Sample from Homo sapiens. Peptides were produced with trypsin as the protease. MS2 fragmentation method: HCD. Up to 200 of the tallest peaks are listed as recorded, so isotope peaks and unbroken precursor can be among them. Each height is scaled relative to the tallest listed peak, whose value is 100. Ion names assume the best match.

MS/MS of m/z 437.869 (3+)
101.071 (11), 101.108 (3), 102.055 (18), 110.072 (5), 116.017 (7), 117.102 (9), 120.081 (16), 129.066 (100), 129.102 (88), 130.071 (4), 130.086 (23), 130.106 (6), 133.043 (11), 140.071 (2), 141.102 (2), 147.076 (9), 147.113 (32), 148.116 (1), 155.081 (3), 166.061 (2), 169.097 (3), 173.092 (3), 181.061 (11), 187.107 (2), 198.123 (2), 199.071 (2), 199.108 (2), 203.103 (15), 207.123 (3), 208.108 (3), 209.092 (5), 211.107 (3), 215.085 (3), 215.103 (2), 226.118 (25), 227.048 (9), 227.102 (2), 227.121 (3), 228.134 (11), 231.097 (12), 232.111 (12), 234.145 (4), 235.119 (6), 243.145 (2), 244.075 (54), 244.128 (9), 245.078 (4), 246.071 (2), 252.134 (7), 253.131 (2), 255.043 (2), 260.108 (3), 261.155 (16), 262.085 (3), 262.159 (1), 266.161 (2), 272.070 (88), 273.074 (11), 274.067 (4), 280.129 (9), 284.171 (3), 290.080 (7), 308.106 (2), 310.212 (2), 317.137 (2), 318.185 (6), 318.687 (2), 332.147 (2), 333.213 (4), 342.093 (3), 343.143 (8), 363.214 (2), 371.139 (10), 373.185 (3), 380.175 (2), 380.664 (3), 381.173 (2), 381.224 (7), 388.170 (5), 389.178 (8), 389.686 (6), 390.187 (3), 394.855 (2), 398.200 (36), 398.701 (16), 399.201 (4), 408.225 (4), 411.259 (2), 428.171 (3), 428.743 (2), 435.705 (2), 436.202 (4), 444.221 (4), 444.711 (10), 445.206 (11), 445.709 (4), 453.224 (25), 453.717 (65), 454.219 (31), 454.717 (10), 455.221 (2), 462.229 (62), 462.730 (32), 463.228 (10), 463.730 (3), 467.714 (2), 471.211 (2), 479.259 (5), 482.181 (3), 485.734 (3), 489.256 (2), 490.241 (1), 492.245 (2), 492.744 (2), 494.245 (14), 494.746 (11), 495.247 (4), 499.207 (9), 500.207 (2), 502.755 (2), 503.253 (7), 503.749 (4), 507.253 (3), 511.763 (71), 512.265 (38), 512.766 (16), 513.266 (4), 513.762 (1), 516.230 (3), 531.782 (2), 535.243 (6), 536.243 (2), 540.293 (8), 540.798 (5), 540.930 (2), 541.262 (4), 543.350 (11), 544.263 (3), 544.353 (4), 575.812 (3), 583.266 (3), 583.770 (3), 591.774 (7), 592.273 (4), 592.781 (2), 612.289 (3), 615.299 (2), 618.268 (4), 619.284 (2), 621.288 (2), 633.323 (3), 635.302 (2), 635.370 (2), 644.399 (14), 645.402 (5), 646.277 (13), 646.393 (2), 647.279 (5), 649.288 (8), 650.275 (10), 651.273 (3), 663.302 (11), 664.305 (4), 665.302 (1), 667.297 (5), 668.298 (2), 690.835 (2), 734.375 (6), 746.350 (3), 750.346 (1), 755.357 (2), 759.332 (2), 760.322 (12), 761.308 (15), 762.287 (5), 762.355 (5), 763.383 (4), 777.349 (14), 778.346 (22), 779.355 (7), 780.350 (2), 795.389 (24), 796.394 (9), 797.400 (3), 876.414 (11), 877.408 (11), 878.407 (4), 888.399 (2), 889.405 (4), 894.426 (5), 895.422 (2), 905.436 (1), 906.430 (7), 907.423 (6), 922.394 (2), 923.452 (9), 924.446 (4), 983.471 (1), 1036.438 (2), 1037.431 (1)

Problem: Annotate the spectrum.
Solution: 101.071 (imm. Q) | 101.108 (imm. K) | 102.055 (a1) | 120.081 (imm. F) | 129.102 (y1-H2O) | 130.086 (y1-NH3) | 130.106 (y1-H2O isotope) | 133.043 (imm. C(cam)) | 147.113 (y1) | 148.116 (y1 isotope) | 228.134 (internal-VQ) | 232.111 (internal-C[+57.0215]V-CO) | 243.145 (y2-H2O) | 244.128 (y2-NH3) | 260.108 (internal-C[+57.0215]V) | 261.155 (y2) | 262.085 (a2) | 262.159 (y2 isotope) | 272.070 (b2-H2O) | 273.074 (b2-H2O isotope) | 290.080 (b2) | 317.137 (internal-C[+57.0215]R) | 318.185 (y5^2) | 318.687 (y5^2 isotope) | 371.139 (b3-H2O) | 389.686 (y6-NH3^2) | 390.187 (y6-NH3^2 isotope) | 394.855 (y9^3) | 398.200 (y6^2) | 398.701 (y6^2 isotope) | 399.201 (y6^2 2nd isotope) | 408.225 (y3) | 453.717 (y7-NH3^2) | 454.219 (y7-NH3^2 isotope) | 454.717 (y7-NH3^2 2nd isotope) | 455.221 (y7-NH3^2 3rd isotope) | 462.229 (y7^2) | 462.730 (y7^2 isotope) | 463.228 (y7^2 2nd isotope) | 463.730 (y7^2 3rd isotope) | 479.259 (y4) | 489.256 (internal-RAFN) | 503.253 (y8-NH3^2) | 503.749 (y8-NH3^2 isotope) | 511.763 (y8^2) | 512.265 (y8^2 isotope) | 512.766 (y8^2 2nd isotope) | 513.266 (y8^2 3rd isotope) | 516.230 (internal-QC[+57.0215]RA) | 535.243 (internal-C[+57.0215]RAF) | 536.243 (internal-C[+57.0215]RAF isotope) | 544.263 (internal-VQC[+57.0215]R) | 583.266 (y9-NH3^2) | 583.770 (y9-NH3^2 isotope) | 591.774 (y9^2) | 592.273 (y9^2 isotope) | 592.781 (y9^2 2nd isotope) | 795.389 (y6) | 796.394 (y6 isotope) | 797.400 (y6 2nd isotope) | 906.430 (y7-NH3) | 923.452 (y7)

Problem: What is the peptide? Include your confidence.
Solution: EC[+57.0215]VQC[+57.0215]RAFNK
Match probability: 99%